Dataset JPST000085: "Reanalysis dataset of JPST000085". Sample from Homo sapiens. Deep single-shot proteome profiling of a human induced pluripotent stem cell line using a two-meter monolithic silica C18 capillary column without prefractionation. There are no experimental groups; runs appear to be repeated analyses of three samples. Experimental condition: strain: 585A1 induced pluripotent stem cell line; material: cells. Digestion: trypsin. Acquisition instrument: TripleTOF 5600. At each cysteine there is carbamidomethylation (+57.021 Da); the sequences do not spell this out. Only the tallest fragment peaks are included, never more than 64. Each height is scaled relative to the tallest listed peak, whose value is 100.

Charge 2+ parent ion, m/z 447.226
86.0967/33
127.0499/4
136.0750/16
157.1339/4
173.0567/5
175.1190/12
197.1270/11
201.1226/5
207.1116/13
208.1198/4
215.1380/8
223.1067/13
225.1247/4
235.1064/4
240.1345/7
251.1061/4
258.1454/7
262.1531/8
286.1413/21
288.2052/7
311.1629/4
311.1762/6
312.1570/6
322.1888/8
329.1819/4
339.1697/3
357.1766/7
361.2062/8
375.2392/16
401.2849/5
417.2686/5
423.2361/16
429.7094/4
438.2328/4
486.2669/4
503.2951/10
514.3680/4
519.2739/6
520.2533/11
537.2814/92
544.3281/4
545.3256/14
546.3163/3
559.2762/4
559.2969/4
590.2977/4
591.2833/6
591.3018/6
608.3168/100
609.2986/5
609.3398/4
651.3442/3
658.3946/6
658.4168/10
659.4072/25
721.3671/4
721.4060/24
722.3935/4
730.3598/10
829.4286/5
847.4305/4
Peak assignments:
608.3168 y5
537.2814 y4
86.0967 imm. L/I
721.4060 y6
286.1413 b3
423.2361 y3
175.1190 y1
520.2533 y4-17
361.2062 y6^2
322.1888 y2
258.1454 a3
357.1766 b4
591.2833 y5-17
519.2739 y4-18
173.0567 b2
329.1819 a4
339.1697 b4-18
Shortlist:
  GDLANTFR (99%)
PTMs: none
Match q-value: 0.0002
From protein: All-trans retinoic acid-induced differentiation factor (ATRAID, Q6UW56)
Protein positions: 107-114
Organism: Homo sapiens
Measured neutral mass: 892.437 Da
Order not fixed by the main ion series: G1-D2